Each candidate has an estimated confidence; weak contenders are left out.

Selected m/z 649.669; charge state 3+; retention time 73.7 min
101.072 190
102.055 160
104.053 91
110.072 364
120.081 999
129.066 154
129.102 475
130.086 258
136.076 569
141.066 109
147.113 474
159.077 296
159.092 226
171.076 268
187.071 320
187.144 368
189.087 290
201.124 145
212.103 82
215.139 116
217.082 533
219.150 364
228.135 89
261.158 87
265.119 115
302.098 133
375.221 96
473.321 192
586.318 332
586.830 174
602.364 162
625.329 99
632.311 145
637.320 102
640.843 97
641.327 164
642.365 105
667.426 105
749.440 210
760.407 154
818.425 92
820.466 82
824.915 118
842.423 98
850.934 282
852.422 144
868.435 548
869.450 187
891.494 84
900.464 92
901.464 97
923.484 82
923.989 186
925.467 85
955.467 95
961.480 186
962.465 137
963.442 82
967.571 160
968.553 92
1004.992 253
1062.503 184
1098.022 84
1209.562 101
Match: FVGNRMFIEDLHNLNK
Assignment confidence: fairly confident, 90%
PTMs: none
Molecular formula: C87H135N25O24S
Calculated mass: 1945.9833 Da
Explained intensity: 31%
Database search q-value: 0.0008
Protein match: Large ribosomal subunit protein mL51 (Mrpl51, Q9CPY1)
Location: 97-112
Order not fixed by the main ion series: G3-F7, I8-D10, L11-L14
Peak identities: y1 = 147.11, y2 = 261.16, y14^2 = 850.93, y15^2 = 900.46, b7 = 852.42, b10 = 1209.56, y1-H2O = 129.10, y1-NH3 = 130.09, y14-NH3^2 = 842.42, a2 = 219.15, Imm-E = 102.06, Imm-M = 104.05, Imm-H = 110.07, Imm-F = 120.08

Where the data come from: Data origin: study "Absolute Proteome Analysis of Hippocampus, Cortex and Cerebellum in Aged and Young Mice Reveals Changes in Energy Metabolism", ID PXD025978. The sample derives from Mus musculus. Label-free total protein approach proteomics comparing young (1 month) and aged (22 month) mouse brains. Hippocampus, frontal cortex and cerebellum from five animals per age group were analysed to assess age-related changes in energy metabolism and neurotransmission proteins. Experimental condition: strain: C57BL/10J; extract: SDS lysate, MED FASP LysC and trypsin digest. Digestion: trypsin. Precursors were fragmented using HCD; instrument: Q Exactive HF.